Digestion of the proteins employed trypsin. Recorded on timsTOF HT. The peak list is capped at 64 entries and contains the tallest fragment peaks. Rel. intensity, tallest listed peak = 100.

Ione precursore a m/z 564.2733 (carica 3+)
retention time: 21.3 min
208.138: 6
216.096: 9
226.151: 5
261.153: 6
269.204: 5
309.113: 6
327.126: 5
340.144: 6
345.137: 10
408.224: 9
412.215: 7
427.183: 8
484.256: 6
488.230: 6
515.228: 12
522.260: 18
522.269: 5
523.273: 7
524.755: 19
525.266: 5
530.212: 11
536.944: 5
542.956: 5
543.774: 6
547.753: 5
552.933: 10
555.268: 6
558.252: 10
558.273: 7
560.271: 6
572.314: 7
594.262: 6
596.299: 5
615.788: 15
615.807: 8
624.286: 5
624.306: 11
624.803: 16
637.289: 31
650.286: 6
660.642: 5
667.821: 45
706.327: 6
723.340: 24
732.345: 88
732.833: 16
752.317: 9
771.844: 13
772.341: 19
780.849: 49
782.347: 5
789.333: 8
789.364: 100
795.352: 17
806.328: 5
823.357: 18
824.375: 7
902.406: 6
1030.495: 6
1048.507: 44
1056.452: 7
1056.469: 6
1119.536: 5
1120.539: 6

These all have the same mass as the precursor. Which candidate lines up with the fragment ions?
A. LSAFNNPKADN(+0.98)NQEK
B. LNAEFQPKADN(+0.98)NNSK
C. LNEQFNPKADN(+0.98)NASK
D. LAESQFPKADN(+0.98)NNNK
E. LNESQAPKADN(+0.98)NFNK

Option: E; peptide: LNESQAPKADN(+0.98)NFNK. How many b and y ions match? 1 for A, 2 for B, 3 for C, 2 for D and 14 for E.

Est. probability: 85%
Close rivals: LNESQAPKADNN(+0.98)FNK, 10%
Annotation (best match): 789.364 y14++; 732.345 y13++; 780.849 y14-NH3++; 667.821 y12++; 1048.507 y9+; 637.289 y5+; 723.340 b7-NH3+; 524.755 y9++; 823.357 y7+; 624.803 y11++ isotope; 615.788 y11-NH3++; 624.306 y11++; 216.096 internal SQ; 408.224 y3+; 752.317 y6+; 427.183 b4-NH3+; 558.273 parent-H2O+++; 560.271 y10++; 1030.495 y9-H2O+; 1120.539 y10+ isotope; 261.153 y2+; 340.144 b3-NH3+; 1119.536 y10+; 522.269 y4+; 806.328 y7-NH3+